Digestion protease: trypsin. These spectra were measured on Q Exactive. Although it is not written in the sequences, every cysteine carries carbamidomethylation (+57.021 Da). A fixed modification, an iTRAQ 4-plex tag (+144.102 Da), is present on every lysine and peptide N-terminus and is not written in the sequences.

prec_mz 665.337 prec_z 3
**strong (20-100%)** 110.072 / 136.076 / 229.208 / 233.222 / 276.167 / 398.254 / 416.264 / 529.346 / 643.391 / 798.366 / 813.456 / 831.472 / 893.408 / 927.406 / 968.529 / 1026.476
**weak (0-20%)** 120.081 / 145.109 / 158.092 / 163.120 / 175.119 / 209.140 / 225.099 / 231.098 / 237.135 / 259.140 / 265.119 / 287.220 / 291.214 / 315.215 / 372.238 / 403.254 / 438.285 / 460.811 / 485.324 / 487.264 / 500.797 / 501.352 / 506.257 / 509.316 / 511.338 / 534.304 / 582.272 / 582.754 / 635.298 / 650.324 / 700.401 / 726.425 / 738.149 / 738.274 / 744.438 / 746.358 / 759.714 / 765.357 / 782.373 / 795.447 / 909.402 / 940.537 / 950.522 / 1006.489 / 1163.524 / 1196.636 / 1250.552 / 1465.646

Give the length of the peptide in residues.
Residue count: 16.

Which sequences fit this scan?
GITINTSHVEYETETR, confident

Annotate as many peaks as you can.
110.072 immonium H
136.076 immonium Y
145.109 whole tag
158.092 y1-17
175.119 y1
209.140 int. HV-28
225.099 int. SH
231.098 int. ET
237.135 int. HV
259.140 y2-17
276.167 y2
287.220 a2
315.215 b2
398.254 b3-18
416.264 b3
501.352 a4
506.257 y4
511.338 b4-18
529.346 b4
534.304 b9(2+)
582.272 y9(2+)
635.298 y5
643.391 b5
726.425 b6-18
744.438 b6
798.366 y6
813.456 b7-18
831.472 b7
909.402 y7-18
927.406 y7
940.537 a8
950.522 b8-18
968.529 b8
1026.476 y8
1163.524 y9
1196.636 b10
1250.552 y10
1465.646 y12

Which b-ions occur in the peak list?
b2, b3, b4, b5, b6, b7, b8, b9 and b10.

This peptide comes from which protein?
Elongation factor Tu (tuf, P48864), residues 60 to 75 (not unique: other genes encoding it, 1).

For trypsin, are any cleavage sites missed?
There are none.

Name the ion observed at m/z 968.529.
Peak m/z 968.529 -> b8: the first 8 residues (GITINTSH), charge 1+.